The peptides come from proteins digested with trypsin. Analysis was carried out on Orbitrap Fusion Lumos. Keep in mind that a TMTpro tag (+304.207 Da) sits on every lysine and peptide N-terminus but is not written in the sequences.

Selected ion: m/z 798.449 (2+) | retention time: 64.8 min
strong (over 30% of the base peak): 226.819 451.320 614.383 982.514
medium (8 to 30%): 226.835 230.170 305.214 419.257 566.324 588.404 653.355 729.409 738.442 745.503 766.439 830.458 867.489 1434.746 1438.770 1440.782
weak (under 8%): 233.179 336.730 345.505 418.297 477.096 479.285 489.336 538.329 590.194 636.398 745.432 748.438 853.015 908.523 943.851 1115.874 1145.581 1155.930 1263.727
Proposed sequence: NFSITN(deam)YK
Estimated confidence: 99%
Modifications: deamidation on N6
Monoisotopic mass: 1594.8852 Da
Bond coverage: 7 of 7
Protein: Lipoprotein (Bd3199, Q6MIF9)
Location: 80-87
Species: Bdellovibrio bacteriovorus
Annotation: 451.320 = y(1), 614.383 = y(2), 729.409 = y(3), 830.458 = y(4), 419.257 = b(1), 566.324 = b(2), 653.355 = b(3), 766.439 = b(4), 867.489 = b(5), 982.514 = b(6), 1145.581 = b(7), 538.329 = a(2), 738.442 = a(4), 305.214 = cleaved tag